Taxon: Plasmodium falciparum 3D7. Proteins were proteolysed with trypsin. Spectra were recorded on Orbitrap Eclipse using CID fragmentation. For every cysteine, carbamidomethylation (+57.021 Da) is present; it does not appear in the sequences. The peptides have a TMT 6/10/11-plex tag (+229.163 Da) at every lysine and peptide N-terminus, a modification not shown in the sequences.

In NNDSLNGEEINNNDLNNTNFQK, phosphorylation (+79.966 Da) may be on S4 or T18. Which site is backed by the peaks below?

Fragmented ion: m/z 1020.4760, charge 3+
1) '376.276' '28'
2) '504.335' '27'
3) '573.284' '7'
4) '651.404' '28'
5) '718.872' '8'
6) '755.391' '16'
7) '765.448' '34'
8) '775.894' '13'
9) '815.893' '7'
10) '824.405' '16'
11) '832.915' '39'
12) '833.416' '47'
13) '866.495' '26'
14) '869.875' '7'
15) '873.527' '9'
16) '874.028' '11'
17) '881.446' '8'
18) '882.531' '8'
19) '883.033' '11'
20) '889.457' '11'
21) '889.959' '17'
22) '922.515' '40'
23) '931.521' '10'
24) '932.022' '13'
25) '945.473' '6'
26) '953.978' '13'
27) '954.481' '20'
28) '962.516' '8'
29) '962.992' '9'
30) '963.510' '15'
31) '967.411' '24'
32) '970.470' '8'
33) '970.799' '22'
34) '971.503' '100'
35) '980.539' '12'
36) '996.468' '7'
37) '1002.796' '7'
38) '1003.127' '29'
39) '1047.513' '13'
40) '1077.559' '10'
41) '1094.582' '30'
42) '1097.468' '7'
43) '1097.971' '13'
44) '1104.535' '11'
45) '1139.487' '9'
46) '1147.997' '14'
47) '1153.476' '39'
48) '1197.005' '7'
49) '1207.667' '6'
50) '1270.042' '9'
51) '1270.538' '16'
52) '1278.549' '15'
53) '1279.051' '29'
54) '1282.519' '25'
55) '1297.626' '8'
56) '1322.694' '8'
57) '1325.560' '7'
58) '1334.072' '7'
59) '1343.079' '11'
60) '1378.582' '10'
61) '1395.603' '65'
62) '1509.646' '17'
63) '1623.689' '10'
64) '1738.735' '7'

S4 is the site: NNDS[Phospho]LNGEEINNNDLNNTNFQK. The assignment to S4 agrees with y12(2+) at 832.915, b8 at 1153.476 and b10 at 1395.603, while the assignment to T18 does not.

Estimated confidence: 99%
What each peak is:
y1	376.276
y2	504.335
b3	573.284
y3	651.404
y10(2+)	718.872
b5-98	755.391
y4	765.448
y11(2+)	775.894
y12-17(2+)	824.405
y12(2+)	832.915
y12(2+) isotope	833.416
y5	866.495
y13(2+)	889.457
y13(2+) isotope	889.959
y14-17(2+)	945.473
y14(2+)	953.978
y14(2+) isotope	954.481
y6-17	963.510
b6	967.411
y6	980.539
y7-17	1077.559
y7	1094.582
b8	1153.476
y8	1207.667
b9	1282.519
b10-98	1297.626
y9	1322.694
b10-17	1378.582
b10	1395.603
b11	1509.646
b12	1623.689